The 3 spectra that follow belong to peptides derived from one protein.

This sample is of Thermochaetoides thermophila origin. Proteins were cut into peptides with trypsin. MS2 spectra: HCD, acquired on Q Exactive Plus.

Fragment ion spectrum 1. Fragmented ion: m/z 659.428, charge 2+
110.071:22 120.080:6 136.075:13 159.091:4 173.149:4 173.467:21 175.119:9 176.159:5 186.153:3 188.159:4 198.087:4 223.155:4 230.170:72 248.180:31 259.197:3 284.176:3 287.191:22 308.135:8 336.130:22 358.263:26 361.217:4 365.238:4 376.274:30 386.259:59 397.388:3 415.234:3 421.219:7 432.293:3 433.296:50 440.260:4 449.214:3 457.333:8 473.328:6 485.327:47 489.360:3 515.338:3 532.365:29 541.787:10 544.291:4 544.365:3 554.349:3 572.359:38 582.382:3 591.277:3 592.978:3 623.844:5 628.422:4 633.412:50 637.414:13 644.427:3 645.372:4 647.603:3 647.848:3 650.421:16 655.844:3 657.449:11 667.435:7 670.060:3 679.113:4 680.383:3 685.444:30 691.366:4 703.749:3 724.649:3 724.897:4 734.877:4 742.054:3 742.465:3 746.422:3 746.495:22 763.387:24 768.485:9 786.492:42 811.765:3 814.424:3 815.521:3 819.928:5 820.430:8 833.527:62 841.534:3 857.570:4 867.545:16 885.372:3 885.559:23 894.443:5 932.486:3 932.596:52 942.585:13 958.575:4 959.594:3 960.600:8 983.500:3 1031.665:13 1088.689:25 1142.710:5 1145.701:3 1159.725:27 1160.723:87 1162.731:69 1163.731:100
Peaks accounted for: y1 (376.27), y2 (433.30), y3 (532.37), y4 (633.41), y5 (746.50), y6 (833.53), y7 (932.60), y8 (1031.67), b1 (287.19), b2 (386.26), b3 (485.33), b4 (572.36), b5 (685.44), b6 (786.49), b7 (885.56), b8 (942.59), y3-NH3 (515.34), y5-NH3^2 (365.24), y6-H2O (815.52), b4-H2O (554.35), b5-H2O (667.44), b6-H2O (768.49), b7-H2O (867.55), a1 (259.20), a2 (358.26), a3 (457.33), a4 (544.37), a5 (657.45), p-H2O^2 (650.42), intact tag (230.17)
Best hit: (+229.16)-GVVSLTVGK(+229.16) (confident)

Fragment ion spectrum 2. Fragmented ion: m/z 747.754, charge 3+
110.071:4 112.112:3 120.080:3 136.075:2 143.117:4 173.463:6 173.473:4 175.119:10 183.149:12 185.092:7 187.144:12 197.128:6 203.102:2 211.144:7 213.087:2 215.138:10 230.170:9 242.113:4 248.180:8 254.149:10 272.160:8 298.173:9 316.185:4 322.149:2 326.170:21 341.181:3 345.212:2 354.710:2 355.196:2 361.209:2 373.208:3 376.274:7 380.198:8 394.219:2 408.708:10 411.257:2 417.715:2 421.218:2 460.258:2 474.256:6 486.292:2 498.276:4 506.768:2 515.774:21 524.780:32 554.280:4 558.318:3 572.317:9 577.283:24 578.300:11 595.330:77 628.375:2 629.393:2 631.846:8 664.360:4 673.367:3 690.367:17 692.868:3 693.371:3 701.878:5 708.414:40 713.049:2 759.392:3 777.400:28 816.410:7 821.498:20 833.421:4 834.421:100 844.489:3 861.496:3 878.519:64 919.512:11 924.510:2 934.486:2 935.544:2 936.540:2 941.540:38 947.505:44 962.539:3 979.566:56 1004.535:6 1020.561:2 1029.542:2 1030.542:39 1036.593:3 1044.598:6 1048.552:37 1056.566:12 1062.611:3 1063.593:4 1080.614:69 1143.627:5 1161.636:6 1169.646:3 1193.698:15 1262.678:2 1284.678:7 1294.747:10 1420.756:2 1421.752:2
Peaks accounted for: y1 (175.12), y4 (498.28), y5 (595.33), y6 (708.41), y6^2 (354.71), y7 (821.50), y8 (878.52), y9 (979.57), y10 (1080.61), y11 (1193.70), y12 (1294.75), b1 (361.21), b3 (577.28), b4 (690.37), b5 (777.40), b6 (834.42), b7 (947.51), b8 (1048.55), b9 (1161.64), b10 (1262.68), b12 (1420.76), y3-NH3 (394.22), y5-NH3 (578.30), y8-NH3 (861.50), y9-NH3 (962.54), y10-H2O (1062.61), y10-NH3 (1063.59), b5-H2O (759.39), b6-H2O (816.41), b8-H2O (1030.54), b9-H2O (1143.63), a7 (919.51), a8 (1020.56), int(LP-CO) (183.15), int(PS) (185.09), int(IT-CO) (187.14), int(IT-H2O) (197.13), int(TT) (203.10), int(LP) (211.14), int(IT) (215.14), int(GIT-H2O) (254.15), int(GIT) (272.16), int(TIT) (316.19), int(PSH) (322.15), int(ITTG) (373.21), int(ILPS) (411.26), int(PSHV) (421.22), imm H (110.07), intact tag (230.17), b12 13C (1421.75)
Best hit: (+229.16)-MTDLSGITITTGILPSHVR (confident)

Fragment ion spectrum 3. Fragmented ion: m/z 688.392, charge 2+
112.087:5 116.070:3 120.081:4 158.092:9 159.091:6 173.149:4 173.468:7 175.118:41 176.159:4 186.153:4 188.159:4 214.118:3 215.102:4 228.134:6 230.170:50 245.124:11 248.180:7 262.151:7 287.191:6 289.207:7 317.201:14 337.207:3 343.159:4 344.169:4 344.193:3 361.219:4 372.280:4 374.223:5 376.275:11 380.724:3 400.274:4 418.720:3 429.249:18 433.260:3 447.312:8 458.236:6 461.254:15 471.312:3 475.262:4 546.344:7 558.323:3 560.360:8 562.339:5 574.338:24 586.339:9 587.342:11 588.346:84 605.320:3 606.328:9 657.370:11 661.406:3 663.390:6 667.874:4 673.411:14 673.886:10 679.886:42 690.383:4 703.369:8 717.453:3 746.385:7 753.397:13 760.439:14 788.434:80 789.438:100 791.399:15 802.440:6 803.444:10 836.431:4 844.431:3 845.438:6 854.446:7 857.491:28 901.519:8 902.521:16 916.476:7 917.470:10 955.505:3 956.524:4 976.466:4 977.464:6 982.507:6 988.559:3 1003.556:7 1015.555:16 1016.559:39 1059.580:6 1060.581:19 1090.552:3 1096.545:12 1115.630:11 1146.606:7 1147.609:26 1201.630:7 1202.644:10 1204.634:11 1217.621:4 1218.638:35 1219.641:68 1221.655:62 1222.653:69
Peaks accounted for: y1 (175.12), y2 (262.15), y3 (361.22), y4 (475.26), y5 (588.35), y6 (703.37), y7 (802.44), y10 (1059.58), b1 (317.20), b2 (374.22), b3 (461.25), b4 (574.34), b5 (673.41), b6 (788.43), b7 (901.52), b8 (1015.56), y1-NH3 (158.09), y2-NH3 (245.12), y3-NH3 (344.19), y4-NH3 (458.24), a1 (289.21), a3 (433.26), a4 (546.34), a6 (760.44), int(DIN) (343.16), imm R-NH3 (112.09), intact tag (230.17)
Best hit: (+229.16)-SGSIVDINVSR (confident)

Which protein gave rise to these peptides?
Chitin biosynthesis protein (CTHT_0012620, G0S177, Chaetomium thermophilum).

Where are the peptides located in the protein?
GVVSLTVGK (2-10), SGSIVDINVSR (39-49), MTDLSGITITTGILPSHVR (166-184).

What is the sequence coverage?
That is 39 of 399 residues, so 10%.